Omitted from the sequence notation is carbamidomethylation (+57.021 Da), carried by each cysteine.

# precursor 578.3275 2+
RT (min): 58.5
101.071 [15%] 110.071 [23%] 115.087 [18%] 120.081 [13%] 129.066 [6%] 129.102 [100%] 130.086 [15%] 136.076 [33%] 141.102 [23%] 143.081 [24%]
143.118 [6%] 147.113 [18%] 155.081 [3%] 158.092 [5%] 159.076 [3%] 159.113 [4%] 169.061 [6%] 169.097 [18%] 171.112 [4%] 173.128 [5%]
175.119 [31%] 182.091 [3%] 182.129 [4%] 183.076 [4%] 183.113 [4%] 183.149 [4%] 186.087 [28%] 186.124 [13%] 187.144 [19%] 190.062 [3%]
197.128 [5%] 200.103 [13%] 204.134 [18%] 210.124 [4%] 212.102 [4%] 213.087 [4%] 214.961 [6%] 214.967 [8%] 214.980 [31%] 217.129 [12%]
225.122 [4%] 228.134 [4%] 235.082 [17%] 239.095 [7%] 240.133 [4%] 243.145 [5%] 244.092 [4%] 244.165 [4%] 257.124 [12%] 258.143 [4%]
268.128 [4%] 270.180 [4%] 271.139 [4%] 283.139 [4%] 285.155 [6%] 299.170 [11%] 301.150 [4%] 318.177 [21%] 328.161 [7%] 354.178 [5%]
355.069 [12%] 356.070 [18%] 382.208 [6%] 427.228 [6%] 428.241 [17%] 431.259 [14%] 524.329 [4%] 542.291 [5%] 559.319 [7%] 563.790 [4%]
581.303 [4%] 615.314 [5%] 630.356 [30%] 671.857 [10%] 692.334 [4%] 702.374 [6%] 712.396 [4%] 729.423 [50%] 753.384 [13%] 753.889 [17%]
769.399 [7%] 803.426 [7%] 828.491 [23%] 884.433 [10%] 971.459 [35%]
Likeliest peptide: AAGQVVAQLNGK
Reliability: 0.50
Could also be: AAGQVVAQINGK [0.50]
The sequence fits with Ile and with Leu.
Neutral mass: 1154.640 Da
Marked peaks, taking the likeliest candidate: y1 = 147.113, y2 = 204.134, y3 = 318.177, y4 = 431.259, y5 = 559.319, y6 = 630.356, y7 = 729.423, y8 = 828.491, b2 = 143.081, b3 = 200.103, b4 = 328.161, b5 = 427.228, y1-18 = 129.102, y1-17 = 130.086, y2-18 = 186.124, y3-17 = 301.150, y5-17 = 542.291, y7-17 = 712.396, b3-18 = 182.091, a2 = 115.087, AGQ internal = 257.124, VVA internal = 270.180, GQV internal = 285.155, VAQ internal = 299.170, imm. Q = 101.071

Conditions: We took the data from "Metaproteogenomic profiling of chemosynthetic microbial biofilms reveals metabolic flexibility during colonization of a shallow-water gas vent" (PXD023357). Conditions of this sample: organism: microbial mat metagenome (Epsilon- and Gammaproteobacteria); material: filamentous microbial biofilm; setting: shallow-water marine gas vent, about 3 m depth; extract: total protein, Laemmli buffer and urea, in-gel trypsin digest; method: label-free nanoLC-MS/MS, C18, Q Exactive HF, data-dependent acquisition. The sample was digested using trypsin.